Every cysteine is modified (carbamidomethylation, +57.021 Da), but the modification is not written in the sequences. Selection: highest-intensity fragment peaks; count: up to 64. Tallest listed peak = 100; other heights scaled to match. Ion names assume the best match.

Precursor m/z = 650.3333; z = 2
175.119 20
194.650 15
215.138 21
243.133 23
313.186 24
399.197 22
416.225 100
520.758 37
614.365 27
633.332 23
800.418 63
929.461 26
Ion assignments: y1+ 175.12, y4+ 416.23, y6+ 614.37, y8+ 800.42, y9+ 929.46, b2+ 243.13, y4-NH3+ 399.20, y10-NH3++ 520.76, a2+ 215.14
Ranking:
1) LEQEGEVVPGSR (high)
Mods: none
Elemental formula: C54H90N16O21
Bond coverage: 6 of 11
Measured neutral mass: 1298.652 Da
Stretches of unproven order: L1-E2, G5-E6, P9-S11

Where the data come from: Origin (species): Pseudomonas aeruginosa PAO1. Experimental condition: material: cells; medium: M9 minimal medium; time: 16 h (mid-log phase). Proteins were cut into peptides with trypsin. Spectra from Q Exactive.